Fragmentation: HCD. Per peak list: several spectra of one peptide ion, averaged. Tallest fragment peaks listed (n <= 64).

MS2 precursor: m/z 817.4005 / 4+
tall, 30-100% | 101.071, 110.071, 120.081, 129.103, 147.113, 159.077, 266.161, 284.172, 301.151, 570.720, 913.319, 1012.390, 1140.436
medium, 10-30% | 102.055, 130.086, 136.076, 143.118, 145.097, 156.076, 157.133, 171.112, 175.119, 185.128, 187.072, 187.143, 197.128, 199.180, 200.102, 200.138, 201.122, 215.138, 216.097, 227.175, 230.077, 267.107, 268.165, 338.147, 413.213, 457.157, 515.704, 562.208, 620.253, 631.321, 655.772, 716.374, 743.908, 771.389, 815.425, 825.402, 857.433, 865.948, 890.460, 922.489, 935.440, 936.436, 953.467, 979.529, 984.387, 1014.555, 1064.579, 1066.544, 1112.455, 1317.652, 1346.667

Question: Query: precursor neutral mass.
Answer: M = (m/z − 1.00728) × 4 = 3265.573 Da.

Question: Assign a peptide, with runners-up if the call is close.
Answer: DANDTGSTEVQVALLTAQINHLQGHFAEHK with a sodium ion in place of a proton (+21.982 Da) (unlocalised)
Match confidence: 0.99

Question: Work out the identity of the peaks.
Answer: {"y1": 147.113, "y2": 284.172, "y3": 413.213, "y5": 631.321, "y7": 825.402, "y8": 953.467, "y9": 1066.544, "y11": 1317.652, "y14²⁺": 815.425, "y15²⁺": 865.948, "y16²⁺": 922.489, "y18²⁺": 1014.555, "b2": 187.072, "b9": 913.319, "b10": 1012.390, "b11": 1140.436, "y1-H2O": 129.103, "y1-NH3": 130.086, "y2-H2O": 266.161, "y8-H2O": 935.440, "y8-NH3": 936.436, "y13-NH3²⁺": 771.389, "y15-NH3²⁺": 857.433, "a2": 159.077, "a10": 984.387, "a11": 1112.455, "internal VA-CO": 143.118, "internal AL-CO": 157.133, "internal VA": 171.112, "internal AL": 185.128, "internal LT-CO": 187.143, "internal LT-H2O": 197.128, "internal LL-CO": 199.180, "internal AQ": 200.102, "internal LT": 215.138, "internal LL": 227.175, "internal EH": 267.107, "internal TAQ": 301.151, "internal AEH": 338.147, "Q immonium": 101.071, "E immonium": 102.055, "H immonium": 110.071, "F immonium": 120.081}

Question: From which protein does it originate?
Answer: Small ribosomal subunit protein uS15 (rpsO, P0ADZ4), residues 18 to 47.

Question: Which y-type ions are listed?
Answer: y1, y2, y3, y5, y7, y8, y9, y11, y14, y15, y16 and y18.

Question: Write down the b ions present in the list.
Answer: b2, b9, b10 and b11.